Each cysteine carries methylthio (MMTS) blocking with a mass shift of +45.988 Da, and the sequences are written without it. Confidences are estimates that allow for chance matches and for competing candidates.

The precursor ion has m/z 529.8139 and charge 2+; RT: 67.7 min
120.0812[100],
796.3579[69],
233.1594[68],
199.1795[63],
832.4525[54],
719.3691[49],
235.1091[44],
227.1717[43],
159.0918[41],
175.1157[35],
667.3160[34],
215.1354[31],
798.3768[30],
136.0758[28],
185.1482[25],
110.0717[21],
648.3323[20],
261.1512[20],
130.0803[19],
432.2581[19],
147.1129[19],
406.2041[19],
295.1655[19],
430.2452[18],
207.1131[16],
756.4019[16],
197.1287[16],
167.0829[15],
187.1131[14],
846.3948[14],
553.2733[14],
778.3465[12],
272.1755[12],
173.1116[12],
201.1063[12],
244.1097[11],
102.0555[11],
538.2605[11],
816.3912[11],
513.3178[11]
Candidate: ILIATDVASR, probability 0.60; else ILLATDVASR, probability 0.35
Mass alone cannot separate the I and L versions.
Observed mass: 1057.613 Da
Peak labels (first sequence): 175.1157 [y1] | 432.2581 [y4] | 648.3323 [y6] | 719.3691 [y7] | 832.4525 [y8] | 227.1717 [b2] | 199.1795 [a2]

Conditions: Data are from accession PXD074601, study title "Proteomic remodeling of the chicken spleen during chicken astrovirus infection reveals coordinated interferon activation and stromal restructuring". The origin of the sample is Gallus gallus. Experimental condition: strain: specific-pathogen-free White Leghorn; material: spleen; time: 4 days post-infection. Protease for the digest: trypsin. Source instrument: Q Exactive.